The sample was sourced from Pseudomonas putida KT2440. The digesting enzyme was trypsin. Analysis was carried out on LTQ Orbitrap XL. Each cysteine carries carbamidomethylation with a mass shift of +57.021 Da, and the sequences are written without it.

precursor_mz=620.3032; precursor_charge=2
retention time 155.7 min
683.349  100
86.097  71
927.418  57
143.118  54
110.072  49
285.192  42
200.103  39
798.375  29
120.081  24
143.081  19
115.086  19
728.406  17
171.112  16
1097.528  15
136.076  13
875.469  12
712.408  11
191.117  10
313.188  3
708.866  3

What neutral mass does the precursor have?
Multiplying (m/z − 1.00728) by 2 gives a neutral mass of 1238.592 Da.

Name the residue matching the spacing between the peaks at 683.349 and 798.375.
Gap: 115.026 | Match: aspartate (D) | Residue mass: 115.027

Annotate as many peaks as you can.
m/z 683.35: y5
m/z 86.10: L/I immonium
m/z 927.42: y7
m/z 143.12: internal-GI-CO
m/z 285.19: a4
m/z 200.10: b3
m/z 798.38: y6
m/z 120.08: F immonium
m/z 143.08: b2
m/z 115.09: a2
m/z 171.11: internal-GI
m/z 1097.53: y9
m/z 136.08: Y immonium
m/z 313.19: b4

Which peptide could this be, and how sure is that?
AAGIEDPTRYF - 99%